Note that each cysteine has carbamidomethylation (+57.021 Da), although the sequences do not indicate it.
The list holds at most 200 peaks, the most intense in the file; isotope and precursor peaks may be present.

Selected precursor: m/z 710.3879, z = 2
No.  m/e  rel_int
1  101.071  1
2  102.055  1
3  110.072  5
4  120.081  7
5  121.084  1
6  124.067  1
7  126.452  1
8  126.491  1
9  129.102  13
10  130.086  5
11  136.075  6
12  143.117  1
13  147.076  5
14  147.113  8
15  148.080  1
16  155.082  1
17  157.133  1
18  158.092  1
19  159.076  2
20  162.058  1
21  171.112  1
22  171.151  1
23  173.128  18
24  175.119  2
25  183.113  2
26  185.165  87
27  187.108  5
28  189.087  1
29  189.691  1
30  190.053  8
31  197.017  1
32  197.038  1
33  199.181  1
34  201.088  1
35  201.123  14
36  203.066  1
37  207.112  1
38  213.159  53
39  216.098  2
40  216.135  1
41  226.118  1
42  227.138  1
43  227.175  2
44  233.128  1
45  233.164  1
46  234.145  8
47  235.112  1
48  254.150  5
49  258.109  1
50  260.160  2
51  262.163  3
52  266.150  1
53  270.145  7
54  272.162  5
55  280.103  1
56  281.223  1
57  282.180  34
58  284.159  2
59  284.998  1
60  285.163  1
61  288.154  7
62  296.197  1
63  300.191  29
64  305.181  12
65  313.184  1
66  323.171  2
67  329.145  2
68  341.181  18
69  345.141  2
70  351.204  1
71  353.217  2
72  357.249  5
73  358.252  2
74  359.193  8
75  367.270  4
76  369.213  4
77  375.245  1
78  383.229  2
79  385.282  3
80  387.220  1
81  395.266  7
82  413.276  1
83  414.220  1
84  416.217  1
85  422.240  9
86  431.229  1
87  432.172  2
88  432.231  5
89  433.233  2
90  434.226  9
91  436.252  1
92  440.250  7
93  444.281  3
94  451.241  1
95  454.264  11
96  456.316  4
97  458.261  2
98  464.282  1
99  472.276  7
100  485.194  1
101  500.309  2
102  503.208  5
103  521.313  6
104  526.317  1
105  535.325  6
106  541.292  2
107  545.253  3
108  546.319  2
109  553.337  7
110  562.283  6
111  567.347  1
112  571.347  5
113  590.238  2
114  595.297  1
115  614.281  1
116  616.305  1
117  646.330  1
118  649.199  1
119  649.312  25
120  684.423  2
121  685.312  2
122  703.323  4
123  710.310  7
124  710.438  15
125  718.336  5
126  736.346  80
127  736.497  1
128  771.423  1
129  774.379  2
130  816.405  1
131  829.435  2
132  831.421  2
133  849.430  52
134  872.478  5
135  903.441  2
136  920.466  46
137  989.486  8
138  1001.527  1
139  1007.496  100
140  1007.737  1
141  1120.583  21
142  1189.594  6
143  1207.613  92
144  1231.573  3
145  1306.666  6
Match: IVSLSAISSQEASK (0.99)
Modified residues: none; Chemical formula: C60H106N16O23; Mass error: -0.3 ppm; Bonds covered: 13 of 13; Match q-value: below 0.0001; Source protein: Non-repetitive nucleoporin (SMACR_01145, A0A8S8ZP08); Position in protein: 406-419; Measured neutral mass: 1418.761 Da
Identified fragments: y10 at 1007.496; y12 at 1207.613; a2 at 185.165; y7 at 736.346; b2 at 213.159; y8 at 849.430; y9 at 920.466; b3-H2O at 282.180; b3 at 300.191; y6 at 649.312; y11 at 1120.583; SL-CO internal at 173.128; SL internal at 201.123; y1-H2O at 129.102; y3 at 305.181; y4 at 434.226; y1 at 147.113; y2 at 234.145; SLSA internal at 359.193; y10-H2O at 989.486; y3-NH3 at 288.154; b4-H2O at 395.266; b6-H2O at 553.337; y5 at 562.283; y12-H2O at 1189.594; y13 at 1306.666; LSA internal at 272.162; VS internal at 187.108; y7-H2O at 718.336; b6 at 571.347; LSA-H2O internal at 254.150; y1-NH3 at 130.086; y5-NH3 at 545.253; a4 at 385.282; QEA internal at 329.145; y8-H2O at 831.421; SSQE internal at 432.172; SA internal at 159.076; y9-NH3 at 903.441; SQ internal at 216.098; SL-H2O internal at 183.113; SQE internal at 345.141; b5 at 500.309; b7 at 684.423; y4-H2O at 416.217; imm Q at 101.071; b4 at 413.276; y12-H2O(2+) at 595.297; QE internal at 258.109; EA internal at 201.088; y2-H2O at 216.135; imm E at 102.055

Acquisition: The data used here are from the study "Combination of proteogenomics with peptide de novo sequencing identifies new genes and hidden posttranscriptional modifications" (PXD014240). The biological source of the sample is Sordaria macrospora. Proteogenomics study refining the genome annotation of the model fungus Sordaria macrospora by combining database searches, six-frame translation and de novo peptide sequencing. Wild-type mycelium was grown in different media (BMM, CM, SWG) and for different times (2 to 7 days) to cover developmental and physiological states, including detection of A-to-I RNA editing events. Recorded for this sample: strain: R19027 (wild type); genotype: wild type; genome: PRJNA391581; material: mycelium; time: 7 days; medium: BMM liquid medium; method: trypsin digestion, pH 8. Enzymatic digestion was performed using trypsin.